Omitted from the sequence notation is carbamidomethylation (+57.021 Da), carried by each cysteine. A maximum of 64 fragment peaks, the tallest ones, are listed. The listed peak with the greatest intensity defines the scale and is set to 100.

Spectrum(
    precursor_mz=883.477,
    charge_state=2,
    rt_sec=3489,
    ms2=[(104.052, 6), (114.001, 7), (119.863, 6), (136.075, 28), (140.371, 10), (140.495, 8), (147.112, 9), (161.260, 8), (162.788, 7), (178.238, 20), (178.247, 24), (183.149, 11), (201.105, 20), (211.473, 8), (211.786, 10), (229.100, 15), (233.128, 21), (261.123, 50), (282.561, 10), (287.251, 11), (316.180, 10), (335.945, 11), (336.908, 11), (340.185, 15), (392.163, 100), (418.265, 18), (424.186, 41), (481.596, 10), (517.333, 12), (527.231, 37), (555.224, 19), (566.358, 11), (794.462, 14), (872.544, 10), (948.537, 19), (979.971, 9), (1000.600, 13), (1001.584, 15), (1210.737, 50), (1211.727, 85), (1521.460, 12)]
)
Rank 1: MPYYPIELLQ[Deamidated]VATVK (0.45); MPYYPLELLQ[Deamidated]VATVK (0.45)
Mass alone cannot separate the I and L versions.
Interpreted peaks (first sequence):
- y1, 147.112
- y4, 418.265
- y5, 517.333
- y8, 872.544
- y9, 1001.584
- y11, 1211.727
- b2, 229.100
- b3, 392.163
- b4, 555.224
- a2, 201.105
- a4, 527.231
- PY-CO internal, 233.128
- PY internal, 261.123
- PIE internal, 340.185
- PYY internal, 424.186
- imm(M), 104.052
- imm(Y), 136.075

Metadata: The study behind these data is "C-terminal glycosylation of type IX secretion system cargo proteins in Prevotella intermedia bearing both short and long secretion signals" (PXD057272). Material from Prevotella intermedia ATCC 25611 = DSM 20706 was analysed. The study characterises C-terminal glycosylation and signal cleavage of type IX secretion system cargo proteins in Prevotella intermedia, which carry short or long C-terminal signal domains. Membrane and outer membrane vesicle fractions were partially deglycosylated, separated by SDS-PAGE into gel segments and analysed by LC-MS/MS; culture fluid proteins below 10 kDa were analysed to locate cleavage sites. Anaerobic culture 24 h; membrane, vesicle and culture fluid fractions; partial TFMS deglycosylation; SDS-PAGE into 12 gel segments, in-gel trypsin digestion; nanoLC-MS/MS on Orbitrap Fusion Lumos with FAIMS (-25/-45 V), HCD and targeted CID. Digested with trypsin. Measured on Orbitrap Fusion Lumos (HCD).